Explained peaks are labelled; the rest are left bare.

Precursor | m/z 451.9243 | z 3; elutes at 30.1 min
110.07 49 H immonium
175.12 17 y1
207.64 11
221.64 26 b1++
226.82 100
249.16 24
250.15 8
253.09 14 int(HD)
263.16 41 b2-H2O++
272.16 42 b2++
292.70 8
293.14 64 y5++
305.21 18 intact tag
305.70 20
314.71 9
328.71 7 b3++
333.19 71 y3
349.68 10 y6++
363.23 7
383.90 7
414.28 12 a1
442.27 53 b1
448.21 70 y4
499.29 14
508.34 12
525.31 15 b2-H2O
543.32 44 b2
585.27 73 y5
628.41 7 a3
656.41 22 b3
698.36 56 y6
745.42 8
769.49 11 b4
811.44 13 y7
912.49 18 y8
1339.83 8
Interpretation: [TMTpro]-HTLLHDASR [99%]
Mods: a TMTpro tag on the N-terminus; Theoretical neutral mass: 1352.7485 Da; Error: +1.9 ppm; Bonds covered: 7 of 8; Stretches of unproven order: A7-S8

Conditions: The peptides come from proteins digested with trypsin. The measurements were made on Orbitrap Fusion Lumos.